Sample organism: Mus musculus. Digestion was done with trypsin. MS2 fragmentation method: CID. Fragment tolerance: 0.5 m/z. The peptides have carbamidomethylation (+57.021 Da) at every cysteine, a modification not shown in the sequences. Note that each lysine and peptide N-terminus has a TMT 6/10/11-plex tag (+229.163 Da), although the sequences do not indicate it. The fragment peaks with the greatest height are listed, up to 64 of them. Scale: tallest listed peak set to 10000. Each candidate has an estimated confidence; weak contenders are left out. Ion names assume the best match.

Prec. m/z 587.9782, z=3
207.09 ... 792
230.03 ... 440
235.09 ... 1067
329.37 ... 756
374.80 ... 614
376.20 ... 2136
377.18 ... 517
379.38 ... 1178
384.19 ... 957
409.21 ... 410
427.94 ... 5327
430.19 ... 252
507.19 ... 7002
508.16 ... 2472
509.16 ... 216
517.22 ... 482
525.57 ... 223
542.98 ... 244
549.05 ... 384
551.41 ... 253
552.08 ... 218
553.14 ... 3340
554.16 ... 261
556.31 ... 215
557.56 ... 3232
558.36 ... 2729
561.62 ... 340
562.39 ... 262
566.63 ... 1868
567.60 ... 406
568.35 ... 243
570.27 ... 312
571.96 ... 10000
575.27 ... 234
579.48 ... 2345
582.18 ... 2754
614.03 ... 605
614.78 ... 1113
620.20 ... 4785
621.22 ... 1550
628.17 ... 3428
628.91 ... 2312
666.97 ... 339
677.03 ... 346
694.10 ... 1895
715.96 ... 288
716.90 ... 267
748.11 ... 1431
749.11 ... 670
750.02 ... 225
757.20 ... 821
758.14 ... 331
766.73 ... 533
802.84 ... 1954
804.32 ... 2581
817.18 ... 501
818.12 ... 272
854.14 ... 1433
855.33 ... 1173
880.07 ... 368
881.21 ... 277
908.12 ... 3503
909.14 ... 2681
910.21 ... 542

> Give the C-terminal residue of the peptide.
Lysine, i.e. K.

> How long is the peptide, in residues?
11 residues.

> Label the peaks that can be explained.
376.20 -> y1 +K; 507.19 -> y2 +M; 620.20 -> y3 +L; 757.20 -> y4 +H; 854.14 -> y5 +P; 427.94 -> y5^2; 430.19 -> b2 +TV; 517.22 -> b3 +S; 677.03 -> b4 +C; 748.11 -> b5 +A; 908.12 -> b6 +C; 571.96 -> b8^2 +PH; 628.17 -> b9^2 +L; 694.10 -> b10^2 +M; 582.18 -> prec-H2O^3; 377.18 -> y1 M+1; 508.16 -> y2 M+1; 621.22 -> y3 M+1; 749.11 -> b5 M+1; 758.14 -> y4 M+1

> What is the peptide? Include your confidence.
TVSCACPHLMK
Match confidence: very strong, 99%

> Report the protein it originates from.
Prolow-density lipoprotein receptor-related protein 1 (Lrp1, Q91ZX7), residues 1561 to 1571.

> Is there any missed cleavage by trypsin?
Zero missed sites.

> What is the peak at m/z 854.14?
The ion y5 gives the peak at m/z 854.14; it corresponds to the last 5 residues (PHLMK), charge 1+.

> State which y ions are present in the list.
y1, y2, y3, y4 and y5.